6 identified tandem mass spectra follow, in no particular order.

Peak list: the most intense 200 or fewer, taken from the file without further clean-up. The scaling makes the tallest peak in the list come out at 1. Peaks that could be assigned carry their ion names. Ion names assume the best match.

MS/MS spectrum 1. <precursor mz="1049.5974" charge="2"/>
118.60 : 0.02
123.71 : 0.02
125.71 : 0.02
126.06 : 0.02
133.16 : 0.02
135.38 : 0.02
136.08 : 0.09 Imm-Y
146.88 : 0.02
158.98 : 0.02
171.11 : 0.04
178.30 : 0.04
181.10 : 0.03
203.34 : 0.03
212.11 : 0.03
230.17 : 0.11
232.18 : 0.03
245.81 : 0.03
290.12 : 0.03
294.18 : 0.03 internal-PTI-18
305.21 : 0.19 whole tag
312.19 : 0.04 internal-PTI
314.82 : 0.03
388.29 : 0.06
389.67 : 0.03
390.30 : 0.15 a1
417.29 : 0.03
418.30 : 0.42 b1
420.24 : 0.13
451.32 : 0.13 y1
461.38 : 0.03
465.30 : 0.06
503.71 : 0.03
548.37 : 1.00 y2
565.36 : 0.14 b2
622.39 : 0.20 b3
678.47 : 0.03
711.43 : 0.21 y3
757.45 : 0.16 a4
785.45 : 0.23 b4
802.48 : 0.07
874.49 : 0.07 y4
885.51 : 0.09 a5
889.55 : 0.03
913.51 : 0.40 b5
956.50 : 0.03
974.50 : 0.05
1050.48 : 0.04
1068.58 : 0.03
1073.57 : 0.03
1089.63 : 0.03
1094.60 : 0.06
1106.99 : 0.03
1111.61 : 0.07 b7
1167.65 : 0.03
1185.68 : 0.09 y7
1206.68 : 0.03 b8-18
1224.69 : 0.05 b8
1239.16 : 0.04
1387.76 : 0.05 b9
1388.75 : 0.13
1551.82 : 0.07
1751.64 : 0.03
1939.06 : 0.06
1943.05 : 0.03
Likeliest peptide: (tmtpro)-LFGYQPTIYYPK(tmtpro)
Probability: 0.99
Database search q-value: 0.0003 | Measured neutral mass: 2097.180 Da | Residues whose order the peaks leave open: P6-T7

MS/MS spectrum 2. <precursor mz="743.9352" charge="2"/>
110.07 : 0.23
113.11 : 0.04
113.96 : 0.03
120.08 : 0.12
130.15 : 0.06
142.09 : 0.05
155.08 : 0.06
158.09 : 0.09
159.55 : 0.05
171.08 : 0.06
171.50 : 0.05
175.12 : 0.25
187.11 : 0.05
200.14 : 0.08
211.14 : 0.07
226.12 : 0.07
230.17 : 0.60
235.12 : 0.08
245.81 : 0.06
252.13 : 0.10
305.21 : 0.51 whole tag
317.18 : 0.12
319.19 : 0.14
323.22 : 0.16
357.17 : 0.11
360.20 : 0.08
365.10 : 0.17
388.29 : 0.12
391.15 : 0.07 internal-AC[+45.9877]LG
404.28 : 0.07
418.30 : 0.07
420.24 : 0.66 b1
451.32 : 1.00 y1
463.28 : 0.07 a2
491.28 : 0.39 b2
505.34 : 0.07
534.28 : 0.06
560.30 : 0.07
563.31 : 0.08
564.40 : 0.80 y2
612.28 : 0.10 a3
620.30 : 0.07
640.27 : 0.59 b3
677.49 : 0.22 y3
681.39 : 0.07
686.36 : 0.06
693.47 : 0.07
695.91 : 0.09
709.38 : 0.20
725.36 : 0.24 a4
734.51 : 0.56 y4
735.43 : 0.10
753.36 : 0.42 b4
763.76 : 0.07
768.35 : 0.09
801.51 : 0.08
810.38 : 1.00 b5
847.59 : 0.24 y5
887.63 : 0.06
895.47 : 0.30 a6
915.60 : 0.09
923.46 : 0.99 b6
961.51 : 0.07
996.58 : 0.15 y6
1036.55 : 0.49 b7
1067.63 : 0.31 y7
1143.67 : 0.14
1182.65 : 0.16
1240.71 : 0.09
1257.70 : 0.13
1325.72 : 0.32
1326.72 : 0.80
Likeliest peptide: [+304.2071]-DAC[+45.9877]LGIIK[+304.2071]
Probability: 0.90
Measured neutral mass: 1485.856 Da

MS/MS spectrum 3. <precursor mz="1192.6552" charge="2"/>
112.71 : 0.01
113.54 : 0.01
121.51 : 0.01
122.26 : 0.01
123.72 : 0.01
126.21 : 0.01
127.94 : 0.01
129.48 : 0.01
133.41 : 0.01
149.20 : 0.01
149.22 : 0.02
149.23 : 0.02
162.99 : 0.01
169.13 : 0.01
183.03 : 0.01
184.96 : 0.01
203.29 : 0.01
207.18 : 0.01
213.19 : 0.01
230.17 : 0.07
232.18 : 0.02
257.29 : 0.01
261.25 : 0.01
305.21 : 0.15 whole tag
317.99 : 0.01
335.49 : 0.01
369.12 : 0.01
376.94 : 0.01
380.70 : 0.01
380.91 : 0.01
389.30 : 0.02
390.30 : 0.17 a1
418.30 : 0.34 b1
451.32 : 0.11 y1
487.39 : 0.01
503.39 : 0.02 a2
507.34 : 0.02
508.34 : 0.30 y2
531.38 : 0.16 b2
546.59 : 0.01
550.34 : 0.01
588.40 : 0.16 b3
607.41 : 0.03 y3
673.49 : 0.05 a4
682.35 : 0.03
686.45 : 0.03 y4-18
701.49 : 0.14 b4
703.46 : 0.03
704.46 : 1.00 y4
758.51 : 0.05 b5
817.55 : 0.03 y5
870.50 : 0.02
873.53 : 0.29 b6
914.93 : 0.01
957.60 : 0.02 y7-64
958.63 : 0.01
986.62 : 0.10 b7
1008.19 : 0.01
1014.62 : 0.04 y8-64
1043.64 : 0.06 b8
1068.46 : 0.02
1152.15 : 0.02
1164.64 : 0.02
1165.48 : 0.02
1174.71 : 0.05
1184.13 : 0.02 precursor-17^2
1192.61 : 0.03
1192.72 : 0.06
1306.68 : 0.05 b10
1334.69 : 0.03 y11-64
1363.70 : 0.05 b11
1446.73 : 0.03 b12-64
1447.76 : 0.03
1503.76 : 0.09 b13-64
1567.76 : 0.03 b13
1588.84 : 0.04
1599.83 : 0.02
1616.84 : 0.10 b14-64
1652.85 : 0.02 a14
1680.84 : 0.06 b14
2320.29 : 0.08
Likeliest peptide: [+304.2071]-ILGLGDLGC[+45.9877]NGM[+15.9949]GIPVGK[+304.2071]
Probability: 0.90
Measured neutral mass: 2383.296 Da

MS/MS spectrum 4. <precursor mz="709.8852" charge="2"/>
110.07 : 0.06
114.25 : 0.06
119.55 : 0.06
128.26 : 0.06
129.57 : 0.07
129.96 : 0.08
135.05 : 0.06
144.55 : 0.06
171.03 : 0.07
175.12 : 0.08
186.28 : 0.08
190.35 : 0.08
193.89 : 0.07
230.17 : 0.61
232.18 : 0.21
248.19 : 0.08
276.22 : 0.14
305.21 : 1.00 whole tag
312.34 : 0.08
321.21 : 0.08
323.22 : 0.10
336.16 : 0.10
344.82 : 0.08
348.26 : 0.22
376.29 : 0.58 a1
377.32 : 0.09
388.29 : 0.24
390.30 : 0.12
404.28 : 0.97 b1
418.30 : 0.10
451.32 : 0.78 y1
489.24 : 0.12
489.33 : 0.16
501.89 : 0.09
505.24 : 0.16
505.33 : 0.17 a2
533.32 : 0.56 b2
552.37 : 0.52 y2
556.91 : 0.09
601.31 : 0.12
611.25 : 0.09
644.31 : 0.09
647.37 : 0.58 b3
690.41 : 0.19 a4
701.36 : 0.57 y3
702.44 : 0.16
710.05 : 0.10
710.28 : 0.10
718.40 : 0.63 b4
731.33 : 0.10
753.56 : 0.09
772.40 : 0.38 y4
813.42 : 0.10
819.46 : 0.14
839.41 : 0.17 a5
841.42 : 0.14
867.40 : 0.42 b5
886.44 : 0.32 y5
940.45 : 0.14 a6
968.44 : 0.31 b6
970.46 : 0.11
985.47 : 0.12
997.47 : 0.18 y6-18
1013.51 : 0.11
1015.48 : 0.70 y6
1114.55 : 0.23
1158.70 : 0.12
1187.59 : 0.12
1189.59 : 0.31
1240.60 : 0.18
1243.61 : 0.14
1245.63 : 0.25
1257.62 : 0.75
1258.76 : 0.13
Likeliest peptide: [+304.2071]-VENAC[+45.9877]TK[+304.2071]
Probability: 0.90
Measured neutral mass: 1417.756 Da

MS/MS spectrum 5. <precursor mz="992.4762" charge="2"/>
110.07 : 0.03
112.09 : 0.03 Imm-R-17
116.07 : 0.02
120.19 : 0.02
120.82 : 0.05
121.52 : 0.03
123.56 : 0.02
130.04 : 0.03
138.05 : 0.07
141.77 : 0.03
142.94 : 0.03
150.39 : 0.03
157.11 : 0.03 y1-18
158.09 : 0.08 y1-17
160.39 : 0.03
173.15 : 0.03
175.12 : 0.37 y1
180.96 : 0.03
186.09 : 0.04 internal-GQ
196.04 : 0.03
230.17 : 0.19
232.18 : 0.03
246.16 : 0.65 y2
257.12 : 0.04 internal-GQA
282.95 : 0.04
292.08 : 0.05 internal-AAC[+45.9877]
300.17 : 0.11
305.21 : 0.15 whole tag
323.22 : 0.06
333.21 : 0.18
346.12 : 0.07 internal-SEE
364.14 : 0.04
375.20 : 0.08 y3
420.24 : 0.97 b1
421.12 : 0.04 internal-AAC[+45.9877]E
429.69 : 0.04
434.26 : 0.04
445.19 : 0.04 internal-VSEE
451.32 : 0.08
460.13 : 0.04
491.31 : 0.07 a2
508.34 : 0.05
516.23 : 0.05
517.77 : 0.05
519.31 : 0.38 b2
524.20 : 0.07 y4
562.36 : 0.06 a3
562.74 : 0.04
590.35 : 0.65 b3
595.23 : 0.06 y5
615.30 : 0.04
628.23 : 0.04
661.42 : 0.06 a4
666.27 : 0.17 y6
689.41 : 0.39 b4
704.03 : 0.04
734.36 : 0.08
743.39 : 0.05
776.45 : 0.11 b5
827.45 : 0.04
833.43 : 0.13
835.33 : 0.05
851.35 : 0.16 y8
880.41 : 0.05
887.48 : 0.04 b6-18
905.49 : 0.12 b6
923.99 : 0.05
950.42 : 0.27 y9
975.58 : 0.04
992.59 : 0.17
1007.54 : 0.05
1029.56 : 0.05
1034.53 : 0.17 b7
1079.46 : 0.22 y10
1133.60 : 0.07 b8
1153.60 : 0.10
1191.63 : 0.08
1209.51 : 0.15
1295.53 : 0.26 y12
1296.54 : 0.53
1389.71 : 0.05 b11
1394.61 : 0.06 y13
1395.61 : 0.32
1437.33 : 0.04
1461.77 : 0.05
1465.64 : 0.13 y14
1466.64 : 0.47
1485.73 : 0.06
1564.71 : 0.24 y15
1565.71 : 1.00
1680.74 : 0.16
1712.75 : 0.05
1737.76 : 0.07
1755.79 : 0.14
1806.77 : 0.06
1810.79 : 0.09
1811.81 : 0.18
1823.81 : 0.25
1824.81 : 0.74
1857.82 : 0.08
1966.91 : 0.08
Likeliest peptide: [+304.2071]-DVAVSEEVGQAAC[+45.9877]EAR
Probability: 0.90
Measured neutral mass: 1982.938 Da

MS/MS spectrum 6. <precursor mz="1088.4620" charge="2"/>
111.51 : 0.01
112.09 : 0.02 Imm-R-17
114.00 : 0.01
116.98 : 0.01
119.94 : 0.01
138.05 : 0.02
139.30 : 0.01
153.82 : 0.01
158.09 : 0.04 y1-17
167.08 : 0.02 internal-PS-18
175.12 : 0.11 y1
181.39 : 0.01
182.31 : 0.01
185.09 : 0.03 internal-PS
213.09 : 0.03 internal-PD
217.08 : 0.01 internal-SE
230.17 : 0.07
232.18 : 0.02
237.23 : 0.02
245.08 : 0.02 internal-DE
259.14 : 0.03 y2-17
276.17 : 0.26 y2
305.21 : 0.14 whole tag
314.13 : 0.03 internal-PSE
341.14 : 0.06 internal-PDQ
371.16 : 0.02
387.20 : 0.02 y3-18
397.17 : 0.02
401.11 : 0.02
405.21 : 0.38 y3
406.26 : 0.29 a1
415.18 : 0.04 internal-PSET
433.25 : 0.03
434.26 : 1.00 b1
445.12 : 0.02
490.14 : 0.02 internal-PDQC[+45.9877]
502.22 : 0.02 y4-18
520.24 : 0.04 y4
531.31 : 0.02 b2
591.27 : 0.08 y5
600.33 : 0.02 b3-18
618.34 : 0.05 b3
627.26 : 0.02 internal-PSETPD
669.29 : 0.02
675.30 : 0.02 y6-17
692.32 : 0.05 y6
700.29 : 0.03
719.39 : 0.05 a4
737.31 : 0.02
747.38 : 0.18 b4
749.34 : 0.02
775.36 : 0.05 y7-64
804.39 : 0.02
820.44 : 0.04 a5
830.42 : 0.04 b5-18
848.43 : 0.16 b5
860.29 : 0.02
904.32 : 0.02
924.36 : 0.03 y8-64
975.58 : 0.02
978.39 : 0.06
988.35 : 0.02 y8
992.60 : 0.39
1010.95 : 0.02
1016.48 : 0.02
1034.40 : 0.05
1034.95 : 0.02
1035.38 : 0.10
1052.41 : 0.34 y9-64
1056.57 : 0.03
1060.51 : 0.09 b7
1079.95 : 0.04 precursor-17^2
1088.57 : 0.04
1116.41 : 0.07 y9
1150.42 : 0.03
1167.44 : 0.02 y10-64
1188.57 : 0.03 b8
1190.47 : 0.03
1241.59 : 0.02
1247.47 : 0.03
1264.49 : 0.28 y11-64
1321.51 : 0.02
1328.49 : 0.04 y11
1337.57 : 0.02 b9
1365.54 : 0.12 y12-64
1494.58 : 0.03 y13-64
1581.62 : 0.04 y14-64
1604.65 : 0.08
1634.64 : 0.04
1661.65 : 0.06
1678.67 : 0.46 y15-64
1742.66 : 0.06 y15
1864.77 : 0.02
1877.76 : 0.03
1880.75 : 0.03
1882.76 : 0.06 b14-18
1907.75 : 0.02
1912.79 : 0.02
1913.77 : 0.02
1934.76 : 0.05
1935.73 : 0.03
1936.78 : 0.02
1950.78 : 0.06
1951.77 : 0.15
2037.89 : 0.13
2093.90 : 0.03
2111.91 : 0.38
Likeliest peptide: [+304.2071]-EPSETPDQC[+45.9877]M[+15.9949]TADETR
Probability: 0.90
Measured neutral mass: 2174.909 Da

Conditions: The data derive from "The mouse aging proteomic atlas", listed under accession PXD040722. Sample species: Mus musculus. Tissue pulverised in liquid nitrogen; whole-tissue lysate in Laemmli buffer or low-soluble fraction after SDS/water washes; S-Trap trypsin digestion, TMT16plex labelling, high-pH RP fractionation; nano-LC C18 on Orbitrap Fusion Lumos, positive DDA. Proteins were digested with trypsin. MS/MS acquired on Orbitrap Fusion Lumos.